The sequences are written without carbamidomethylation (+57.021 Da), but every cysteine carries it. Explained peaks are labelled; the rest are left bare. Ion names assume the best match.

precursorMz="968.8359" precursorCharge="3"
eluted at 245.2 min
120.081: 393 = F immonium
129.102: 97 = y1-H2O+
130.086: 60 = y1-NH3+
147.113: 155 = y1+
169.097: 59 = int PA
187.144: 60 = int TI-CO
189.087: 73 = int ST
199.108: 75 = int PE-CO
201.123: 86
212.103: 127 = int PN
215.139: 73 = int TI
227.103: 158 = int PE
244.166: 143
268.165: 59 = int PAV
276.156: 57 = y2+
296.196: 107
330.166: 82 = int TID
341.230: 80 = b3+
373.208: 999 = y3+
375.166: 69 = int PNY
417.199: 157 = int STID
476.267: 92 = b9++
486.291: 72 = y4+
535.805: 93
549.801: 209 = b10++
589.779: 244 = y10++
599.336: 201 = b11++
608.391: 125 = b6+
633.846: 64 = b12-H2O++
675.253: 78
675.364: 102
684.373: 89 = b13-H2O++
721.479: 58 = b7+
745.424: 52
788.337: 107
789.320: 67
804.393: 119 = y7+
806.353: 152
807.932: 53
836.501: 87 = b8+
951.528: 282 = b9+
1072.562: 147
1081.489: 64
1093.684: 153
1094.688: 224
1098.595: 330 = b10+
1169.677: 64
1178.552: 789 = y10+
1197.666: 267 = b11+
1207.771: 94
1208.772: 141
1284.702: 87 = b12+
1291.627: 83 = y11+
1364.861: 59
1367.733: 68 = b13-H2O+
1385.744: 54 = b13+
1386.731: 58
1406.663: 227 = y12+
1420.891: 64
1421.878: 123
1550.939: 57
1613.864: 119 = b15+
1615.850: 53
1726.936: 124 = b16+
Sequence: LARPAVLDDFVSTIDLPNYGCTIPEK (0.99)
PTMs: only the fixed ones
Molecular formula: C130H206N32O41S
Calculated mass: 2903.4739 Da
Mass error: +4.1 ppm
Intensity explained: 74%
Bond coverage: 17 of 25
Neutral mass: 2903.486 Da
Residues whose order the peaks leave open: L1-R3, P4-V6, P17-Y19, G20-T22

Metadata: Sample origin: Homo sapiens. Recorded for this sample: material: cell line; strain: A2780. The peptides come from proteins digested with trypsin. Fragmentation was done with HCD.